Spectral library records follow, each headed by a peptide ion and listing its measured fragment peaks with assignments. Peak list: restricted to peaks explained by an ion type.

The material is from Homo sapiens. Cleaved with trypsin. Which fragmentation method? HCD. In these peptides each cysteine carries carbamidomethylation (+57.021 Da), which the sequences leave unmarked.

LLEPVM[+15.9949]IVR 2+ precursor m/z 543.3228
-----
MZ 102.055 INT 104 imm E
MZ 112.087 INT 37 imm R-NH3
MZ 169.133 INT 71 int. PV-CO
MZ 175.119 INT 332 y1
MZ 197.128 INT 62 int. PV
MZ 199.180 INT 999 a2
MZ 215.139 INT 57 int. LE-CO
MZ 227.175 INT 544 b2
MZ 243.132 INT 67 int. LE
MZ 274.188 INT 84 y2
MZ 317.191 INT 46 y5++
MZ 356.217 INT 42 b3
MZ 365.716 INT 288 y6++
MZ 387.271 INT 80 y3
MZ 470.309 INT 71 y4-CH4SO
MZ 534.307 INT 92 y4
MZ 633.379 INT 65 y5
MZ 666.430 INT 599 y6-CH4SO
MZ 730.427 INT 584 y6
MZ 795.472 INT 260 y7-CH4SO
MZ 841.465 INT 39 y7-H2O
MZ 859.469 INT 249 y7
-----
Reliability: 0.99

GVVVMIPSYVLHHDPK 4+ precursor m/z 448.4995
-----
MZ 101.108 INT 27 imm K
MZ 104.054 INT 81 imm M
MZ 110.072 INT 116 imm H
MZ 129.103 INT 740 a2
MZ 130.087 INT 90 y1-NH3
MZ 136.077 INT 104 imm Y
MZ 147.114 INT 244 y1
MZ 157.098 INT 236 b2
MZ 167.083 INT 40 int. PS-H2O
MZ 171.150 INT 251 int. VV-CO
MZ 185.093 INT 88 int. PS
MZ 199.145 INT 209 int. VV
MZ 203.122 INT 86 int. VM-CO
MZ 211.145 INT 77 int. IP
MZ 226.156 INT 184 y2-H2O
MZ 231.117 INT 94 int. VM
MZ 244.167 INT 999 y2
MZ 251.104 INT 24 int. SY
MZ 251.151 INT 40 int. LH
MZ 253.094 INT 119 int. HD
MZ 256.167 INT 327 b3
MZ 275.127 INT 36 int. HH
MZ 327.242 INT 52 a4
MZ 330.147 INT 64 int. PSY-H2O
MZ 330.187 INT 58 int. VVM
MZ 348.157 INT 68 int. PSY
MZ 355.236 INT 174 b4
MZ 390.154 INT 119 int. HHD
MZ 458.281 INT 47 a5
MZ 486.277 INT 66 b5
MZ 496.253 INT 50 y4
MZ 503.238 INT 97 int. LHHD
MZ 596.812 INT 95 y10++
MZ 597.314 INT 107 y10++ isotope
MZ 633.315 INT 50 y5
MZ 697.371 INT 60 int. PSYVLH
MZ 746.397 INT 40 y6
MZ 845.475 INT 27 y7
-----
Reliability: 0.99